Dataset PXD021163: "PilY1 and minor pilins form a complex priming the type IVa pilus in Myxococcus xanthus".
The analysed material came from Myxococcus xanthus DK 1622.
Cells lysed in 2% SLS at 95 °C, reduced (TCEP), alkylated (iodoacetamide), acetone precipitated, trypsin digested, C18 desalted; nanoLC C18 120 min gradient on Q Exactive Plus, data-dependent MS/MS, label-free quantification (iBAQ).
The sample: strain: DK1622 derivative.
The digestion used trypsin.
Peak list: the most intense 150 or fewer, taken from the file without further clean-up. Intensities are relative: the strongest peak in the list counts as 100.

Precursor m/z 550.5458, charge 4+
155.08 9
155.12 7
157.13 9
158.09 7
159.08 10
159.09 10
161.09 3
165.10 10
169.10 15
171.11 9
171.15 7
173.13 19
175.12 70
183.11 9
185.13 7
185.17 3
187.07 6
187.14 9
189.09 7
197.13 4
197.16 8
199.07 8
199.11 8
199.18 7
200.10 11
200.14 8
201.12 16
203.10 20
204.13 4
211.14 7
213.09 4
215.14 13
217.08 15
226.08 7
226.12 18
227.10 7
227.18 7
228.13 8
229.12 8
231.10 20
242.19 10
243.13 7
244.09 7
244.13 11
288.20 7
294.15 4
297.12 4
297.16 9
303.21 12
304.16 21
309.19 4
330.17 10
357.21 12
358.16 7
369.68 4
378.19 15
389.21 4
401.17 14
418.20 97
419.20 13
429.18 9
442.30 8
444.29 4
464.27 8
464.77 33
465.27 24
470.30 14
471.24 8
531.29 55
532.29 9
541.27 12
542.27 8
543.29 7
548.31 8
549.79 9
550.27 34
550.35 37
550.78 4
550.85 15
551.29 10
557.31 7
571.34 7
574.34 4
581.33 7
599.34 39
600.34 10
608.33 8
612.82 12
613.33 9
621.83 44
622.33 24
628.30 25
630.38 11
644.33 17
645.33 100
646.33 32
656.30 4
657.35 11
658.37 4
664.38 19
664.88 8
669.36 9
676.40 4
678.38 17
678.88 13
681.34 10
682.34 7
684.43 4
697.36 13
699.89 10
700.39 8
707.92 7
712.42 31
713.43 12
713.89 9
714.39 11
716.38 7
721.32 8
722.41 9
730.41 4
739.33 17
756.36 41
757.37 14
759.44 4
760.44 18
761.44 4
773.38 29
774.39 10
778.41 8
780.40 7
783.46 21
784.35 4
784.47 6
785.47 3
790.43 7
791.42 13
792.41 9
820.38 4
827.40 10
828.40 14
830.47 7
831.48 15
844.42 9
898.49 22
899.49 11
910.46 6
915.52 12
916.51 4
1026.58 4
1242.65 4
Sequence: KLDLELADKSEIAQNLNER - 99%
Elemental formula: C93H159N27O34; Theoretical neutral mass: 2198.1543 Da; Precursor error: -0.1 ppm; Cleavages seen: 17 of 18; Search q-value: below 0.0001; Source protein: PilO (pilO, Q306N4); Protein's organism: Myxococcus xanthus; Neutral mass: 2198.154 Da; Residues whose order the peaks leave open: K1-L2
Ions assigned: 645.33 y5; 418.20 y3; 175.12 y1; 531.29 y4; 621.83 b11^2+; 756.36 y6-NH3; 599.34 b5; 646.33 y5 isotope; 712.42 b6; 773.38 y6; 628.30 y5-NH3; 622.33 b11^2+ isotope; 898.49 b8; 783.46 b7; 304.16 y2; 678.38 b12^2+; 201.12 int LD-CO; 378.19 y6-H2O^2+; 217.08 int SE; 470.30 b4; 401.17 y3-NH3; 678.88 b12^2+ isotope; 419.20 y3 isotope; 215.14 int LE-CO; 612.82 b11-H2O^2+; 357.21 b3; 713.43 b6 isotope; 899.49 b8 isotope; 714.39 b13^2+ isotope; 244.13 int DK; 200.10 int AQ; 330.17 int SEI; 774.39 y6 isotope; 242.19 b2; 827.40 y7-NH3; 600.34 b5 isotope; 159.08 int AD-CO; 792.41 y14-NH3^2+; 669.36 b12-H2O^2+; 844.42 y7; 157.13 int LA-CO; 713.89 b13^2+; 613.33 b11-H2O^2+ isotope; 200.14 int NL-CO; 199.07 int SE-H2O; 442.30 a4; 548.31 b10-H2O^2+; 471.24 int LDLE; 228.13 int NL; 229.12 int LD; 185.13 int LA; 358.16 int DLE; 189.09 int SE-CO; 581.33 b5-H2O; 244.09 int NE; 557.31 b10^2+; 158.09 y1-NH3; 226.08 int NE-H2O; 571.34 a5; 243.13 int LE; 784.47 b7 isotope; 187.07 int AD; 1026.58 b9; 1242.65 b11; 684.43 a6; 785.47 b7 2nd isotope
Apparently also in the isolation window: GRSELPGMVEDAMAGK (3+), giving 204.13 y2; 543.29 b5; 697.36 b7; 721.32 y7; 820.38 y8; 828.40 b8